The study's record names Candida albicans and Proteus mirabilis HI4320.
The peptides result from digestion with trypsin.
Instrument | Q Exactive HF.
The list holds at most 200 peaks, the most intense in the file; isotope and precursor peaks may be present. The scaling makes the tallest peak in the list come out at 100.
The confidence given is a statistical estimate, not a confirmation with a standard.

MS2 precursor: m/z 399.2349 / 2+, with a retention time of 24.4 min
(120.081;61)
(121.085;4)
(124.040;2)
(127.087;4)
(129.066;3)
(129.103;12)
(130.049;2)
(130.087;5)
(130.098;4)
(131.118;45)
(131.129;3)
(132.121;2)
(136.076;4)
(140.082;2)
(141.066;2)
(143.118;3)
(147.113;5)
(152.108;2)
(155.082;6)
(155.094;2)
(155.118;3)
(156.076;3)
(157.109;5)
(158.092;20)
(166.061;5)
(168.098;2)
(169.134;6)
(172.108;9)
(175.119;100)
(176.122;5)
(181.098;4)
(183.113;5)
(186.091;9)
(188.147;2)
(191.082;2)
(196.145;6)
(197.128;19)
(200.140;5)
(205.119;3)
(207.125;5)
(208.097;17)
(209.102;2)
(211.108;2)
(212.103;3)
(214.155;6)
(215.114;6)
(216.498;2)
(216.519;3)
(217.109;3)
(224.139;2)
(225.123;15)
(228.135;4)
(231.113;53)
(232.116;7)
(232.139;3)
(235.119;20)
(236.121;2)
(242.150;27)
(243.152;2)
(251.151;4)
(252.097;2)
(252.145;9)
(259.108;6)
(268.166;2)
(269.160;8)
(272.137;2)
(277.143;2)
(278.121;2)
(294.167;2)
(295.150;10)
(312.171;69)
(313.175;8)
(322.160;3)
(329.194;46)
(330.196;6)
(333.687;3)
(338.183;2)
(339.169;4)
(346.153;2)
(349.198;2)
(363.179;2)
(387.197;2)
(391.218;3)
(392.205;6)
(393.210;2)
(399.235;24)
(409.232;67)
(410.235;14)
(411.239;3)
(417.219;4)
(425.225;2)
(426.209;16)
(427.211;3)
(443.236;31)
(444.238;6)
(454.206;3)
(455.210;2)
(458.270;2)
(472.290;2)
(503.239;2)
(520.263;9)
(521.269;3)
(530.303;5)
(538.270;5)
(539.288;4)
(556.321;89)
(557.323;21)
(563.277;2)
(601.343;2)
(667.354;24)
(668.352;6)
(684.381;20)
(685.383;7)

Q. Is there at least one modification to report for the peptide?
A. No, nothing to report.

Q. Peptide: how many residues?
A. Residue count: 7.

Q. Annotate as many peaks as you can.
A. y1 +R (175.119), y2 +G (232.139), y3 +P (329.194), y4 +N (443.236), y5 +L (556.321), y6 +Q (684.381), b2 +LQ (242.150), y1-H2O (157.109), y1-NH3 (158.092), y2-NH3 (215.114), y3-NH3 (312.171), y4-H2O (425.225), y4-NH3 (426.209), y5-NH3 (539.288), y6-NH3 (667.354), b2-H2O (224.139), b2-NH3 (225.123), a2 (214.155), precursor²⁺ (399.235), internal PG-CO (127.087), internal PG (155.082), internal LN-CO (200.140), internal NP (212.103), internal LN (228.135), y1+i (176.122), b2+i (243.152), y3-NH3+i (313.175), y3+i (330.196), y4-NH3+i (427.211), y4+i (444.238), y5+i (557.323), y6-NH3+i (668.352), y6+i (685.383)

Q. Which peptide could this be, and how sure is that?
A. LQLNPGR
Estimated confidence: 98%

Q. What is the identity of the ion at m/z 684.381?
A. m/z 684.381 is assigned as y6, that is, the last 6 residues (QLNPGR), charge 1+.